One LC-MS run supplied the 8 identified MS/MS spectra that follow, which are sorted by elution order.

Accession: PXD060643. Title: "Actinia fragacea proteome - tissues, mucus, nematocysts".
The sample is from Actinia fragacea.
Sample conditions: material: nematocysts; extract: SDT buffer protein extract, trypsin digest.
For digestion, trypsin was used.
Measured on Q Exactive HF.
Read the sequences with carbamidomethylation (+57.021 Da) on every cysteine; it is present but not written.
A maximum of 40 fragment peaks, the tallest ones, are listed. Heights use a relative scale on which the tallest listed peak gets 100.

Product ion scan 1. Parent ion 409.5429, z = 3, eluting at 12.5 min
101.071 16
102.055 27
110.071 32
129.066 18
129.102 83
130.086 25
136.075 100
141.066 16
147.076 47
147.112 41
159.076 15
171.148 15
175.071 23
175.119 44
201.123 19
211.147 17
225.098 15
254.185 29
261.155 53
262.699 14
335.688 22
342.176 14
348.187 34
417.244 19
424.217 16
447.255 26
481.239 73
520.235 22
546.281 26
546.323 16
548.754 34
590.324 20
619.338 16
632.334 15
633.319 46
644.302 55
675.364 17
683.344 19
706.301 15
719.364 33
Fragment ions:
y1 175.119
y3 417.244
y4 546.281
y5 683.344
y5++ 342.176
y9-NH3++ 548.754
immonium Q 101.071
immonium E 102.055
immonium H 110.071
Match: IQNSTHELER
Reliability: 90%
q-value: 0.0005
Probably co-isolated: KKVPVEVVSNK (3+, m/z 409.59): y1 147.112, y2 261.155, y3 348.187, y4 447.255, y5 546.323, y6 675.364

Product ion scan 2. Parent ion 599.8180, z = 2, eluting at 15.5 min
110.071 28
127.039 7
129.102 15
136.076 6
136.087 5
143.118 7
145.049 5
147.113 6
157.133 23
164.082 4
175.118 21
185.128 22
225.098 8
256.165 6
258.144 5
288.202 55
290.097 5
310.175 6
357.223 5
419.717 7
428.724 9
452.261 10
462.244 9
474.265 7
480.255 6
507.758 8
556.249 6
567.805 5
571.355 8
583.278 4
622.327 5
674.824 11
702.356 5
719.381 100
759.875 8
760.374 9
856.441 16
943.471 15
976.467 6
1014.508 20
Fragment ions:
y1 175.118
y5 622.327
y6 719.381
y7 856.441
y7++ 428.724
y8 943.471
y9 1014.508
y9++ 507.758
b2 185.128
b3 256.165
b5 480.255
y6-NH3 702.356
b5-H2O 462.244
a2 157.133
a5 452.261
internal-SH 225.098
immonium H 110.071
immonium Y 136.076
Match: AIASHPANVYR
Reliability: 99%
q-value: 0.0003

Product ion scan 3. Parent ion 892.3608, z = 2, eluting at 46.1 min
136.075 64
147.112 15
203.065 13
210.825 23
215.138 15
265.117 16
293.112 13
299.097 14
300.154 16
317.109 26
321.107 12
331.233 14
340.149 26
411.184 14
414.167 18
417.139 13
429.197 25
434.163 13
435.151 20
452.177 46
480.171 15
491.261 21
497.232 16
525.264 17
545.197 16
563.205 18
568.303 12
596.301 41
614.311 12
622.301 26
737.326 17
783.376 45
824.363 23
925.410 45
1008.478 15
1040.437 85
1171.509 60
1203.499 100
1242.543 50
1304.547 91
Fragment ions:
y1 147.112
y3 331.233
y4 491.261
y5 622.301
y6 737.326
y7 824.363
y8 925.410
y9 1040.437
y10 1203.499
y11 1304.547
b2 203.065
b4 317.109
b5 480.171
b4-H2O 299.097
b6-H2O 563.205
a5 452.177
internal-YT 265.117
internal-TSDM 435.151
immonium Y 136.075
Match: SDGGYTYDTSDMCALK
Reliability: 99%
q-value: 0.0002

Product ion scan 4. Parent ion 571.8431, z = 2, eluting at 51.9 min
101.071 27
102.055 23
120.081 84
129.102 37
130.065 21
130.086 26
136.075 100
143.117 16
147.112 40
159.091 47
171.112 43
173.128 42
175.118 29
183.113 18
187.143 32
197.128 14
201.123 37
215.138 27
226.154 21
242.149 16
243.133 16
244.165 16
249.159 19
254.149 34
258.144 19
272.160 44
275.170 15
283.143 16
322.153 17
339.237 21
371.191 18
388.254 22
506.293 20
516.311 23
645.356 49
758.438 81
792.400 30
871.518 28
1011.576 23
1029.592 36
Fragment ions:
y1 147.112
y2 275.170
y3 388.254
y4 516.311
y5 645.356
y6 758.438
y7 871.518
y9 1029.592
b2 171.112
b3 272.160
y1-H2O 129.102
y1-NH3 130.086
y2-NH3 258.144
y9-H2O 1011.576
y9-H2O++ 506.293
b3-H2O 254.149
a2 143.117
a3 244.165
internal-TL-CO 187.143
internal-TL-H2O 197.128
internal-TL 215.138
internal-QL 242.149
internal-LE 243.133
internal-LEQ 371.191
immonium Q 101.071
immonium E 102.055
Match: IGTLLEQLQK
Reliability: 99%
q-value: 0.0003

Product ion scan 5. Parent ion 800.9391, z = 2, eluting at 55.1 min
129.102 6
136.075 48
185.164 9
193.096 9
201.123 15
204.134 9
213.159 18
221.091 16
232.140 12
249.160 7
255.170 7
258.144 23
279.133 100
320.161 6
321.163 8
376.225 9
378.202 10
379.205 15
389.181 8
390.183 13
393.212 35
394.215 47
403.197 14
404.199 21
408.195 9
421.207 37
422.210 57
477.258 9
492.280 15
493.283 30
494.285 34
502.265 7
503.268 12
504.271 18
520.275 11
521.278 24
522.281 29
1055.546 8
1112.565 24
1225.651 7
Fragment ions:
y2 204.134
y11 1055.546
y12 1112.565
y13 1225.651
b2 213.159
b3 376.225
y1-H2O 129.102
a2 185.164
immonium Y 136.075
Match: VLYLGGGGPDQLQVGK
Reliability: 90%
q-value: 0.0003

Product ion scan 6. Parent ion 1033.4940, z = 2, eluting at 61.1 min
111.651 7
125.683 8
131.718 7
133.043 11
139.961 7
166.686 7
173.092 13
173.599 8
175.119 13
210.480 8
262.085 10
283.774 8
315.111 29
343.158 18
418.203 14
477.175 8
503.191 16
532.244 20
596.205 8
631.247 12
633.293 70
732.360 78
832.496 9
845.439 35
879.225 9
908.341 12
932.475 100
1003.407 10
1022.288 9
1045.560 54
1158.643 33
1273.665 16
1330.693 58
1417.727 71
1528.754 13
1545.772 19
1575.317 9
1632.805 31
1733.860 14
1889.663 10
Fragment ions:
y1 175.119
y3 418.203
y4 532.244
y5 633.293
y6 732.360
y7 845.439
y8 932.475
y9 1045.560
y10 1158.643
y11 1273.665
y12 1330.693
y13 1417.727
y14 1545.772
y15 1632.805
y16 1733.860
b2 173.092
b9 908.341
y14-NH3 1528.754
b3-H2O 315.111
b5-H2O 503.191
b6-H2O 631.247
b10-H2O 1003.407
internal-TC 262.085
internal-CTSQ 477.175
immonium C(cam) 133.043
Match: ATCTSQSGDLLSIVTNNER
Reliability: 99%
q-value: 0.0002

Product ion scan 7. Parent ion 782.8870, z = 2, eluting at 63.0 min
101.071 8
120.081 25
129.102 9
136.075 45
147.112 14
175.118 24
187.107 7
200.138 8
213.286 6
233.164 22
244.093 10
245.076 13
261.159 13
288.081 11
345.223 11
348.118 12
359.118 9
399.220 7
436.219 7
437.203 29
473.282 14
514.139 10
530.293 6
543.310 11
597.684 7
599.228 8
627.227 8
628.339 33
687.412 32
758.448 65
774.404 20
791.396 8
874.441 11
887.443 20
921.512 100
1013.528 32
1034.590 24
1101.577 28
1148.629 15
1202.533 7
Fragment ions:
y1 175.118
y3 345.223
y4 473.282
y6 687.412
y7 758.448
y8 921.512
y9 1034.590
y10 1148.629
b3 288.081
b5-NH3 514.139
b6-NH3 627.227
b11-H2O 1202.533
internal-EN 244.093
internal-DE 245.076
internal-DEN 359.118
immonium Q 101.071
immonium Y 136.075
Match: GDDENLYATIQGLR
Reliability: 99%
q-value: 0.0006

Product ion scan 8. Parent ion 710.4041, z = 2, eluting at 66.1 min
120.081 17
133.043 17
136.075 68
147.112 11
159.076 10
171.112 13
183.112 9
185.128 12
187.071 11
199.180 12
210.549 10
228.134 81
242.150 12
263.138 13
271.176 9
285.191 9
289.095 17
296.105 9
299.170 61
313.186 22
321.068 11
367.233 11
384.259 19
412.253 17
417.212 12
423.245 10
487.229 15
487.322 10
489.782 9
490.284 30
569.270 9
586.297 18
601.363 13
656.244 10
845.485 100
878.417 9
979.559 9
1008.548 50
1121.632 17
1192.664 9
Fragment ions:
y1 147.112
y5 487.322
y6 601.363
y8 845.485
y8++ 423.245
y9 1008.548
y10 1121.632
y11 1192.664
b3 228.134
b4 299.170
b5 412.253
a4 271.176
a5 384.259
internal-AV 171.112
internal-AL 185.128
internal-AVA 242.150
internal-PFNGA 487.229
internal-PFNGAV 586.297
immonium F 120.081
immonium Y 136.075
Match: GAVALYPFNGAVLK
Reliability: 99%
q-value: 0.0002